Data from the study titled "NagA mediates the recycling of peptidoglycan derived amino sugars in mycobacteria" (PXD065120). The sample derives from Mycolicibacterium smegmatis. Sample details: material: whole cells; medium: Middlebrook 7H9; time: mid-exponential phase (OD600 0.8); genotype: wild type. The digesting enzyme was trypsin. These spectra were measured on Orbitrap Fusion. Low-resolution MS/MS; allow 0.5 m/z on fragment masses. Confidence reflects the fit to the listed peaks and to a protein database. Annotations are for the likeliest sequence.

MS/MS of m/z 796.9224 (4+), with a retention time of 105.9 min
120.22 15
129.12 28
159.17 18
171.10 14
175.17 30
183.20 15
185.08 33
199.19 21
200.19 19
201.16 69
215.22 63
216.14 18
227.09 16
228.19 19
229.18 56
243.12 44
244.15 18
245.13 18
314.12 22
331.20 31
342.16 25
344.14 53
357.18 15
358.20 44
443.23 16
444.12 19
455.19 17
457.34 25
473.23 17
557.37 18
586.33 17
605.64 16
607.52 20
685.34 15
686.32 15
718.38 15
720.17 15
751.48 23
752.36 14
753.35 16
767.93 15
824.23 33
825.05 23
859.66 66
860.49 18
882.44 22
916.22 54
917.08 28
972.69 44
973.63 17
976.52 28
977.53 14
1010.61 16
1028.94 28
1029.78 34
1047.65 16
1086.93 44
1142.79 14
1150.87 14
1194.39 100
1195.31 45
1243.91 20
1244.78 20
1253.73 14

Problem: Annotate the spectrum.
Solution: 175.17 y(1) +R; 607.52 y(4) +WFV; 882.44 y(6) +FQ; 1010.61 y(7) +K; 720.17 y(11)²⁺; 824.23 y(13)²⁺ +HA; 859.66 y(14)²⁺ +A; 916.22 y(15)²⁺ +I; 972.69 y(16)²⁺ +L; 1086.93 y(18)²⁺ +DL; 1150.87 y(19)²⁺ +Q; 1194.39 y(20)²⁺ +S; 1243.91 y(21)²⁺ +V; 243.12 b(2) +LE; 358.20 b(3) +D; 586.33 b(5) +LD; 718.38 y(5)-NH3; 215.22 a(2); 443.23 a(4) or b(8)²⁺; 120.22 imm(F); 159.17 imm(W)

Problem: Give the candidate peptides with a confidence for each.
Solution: LEDLDLVSQDLLIAHAGELEKFQWFVR (confident, 99%)

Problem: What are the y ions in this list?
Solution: y1, y4, y6, y7, y11, y13, y14, y15, y16, y18, y19, y20 and y21.

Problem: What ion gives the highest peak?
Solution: The signal at m/z 1194.39 corresponds to y(20)²⁺, namely the last 20 residues (SQDLLIAHAGELEKFQWFVR), charge 2+.

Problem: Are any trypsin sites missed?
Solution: 1 altogether: after K21.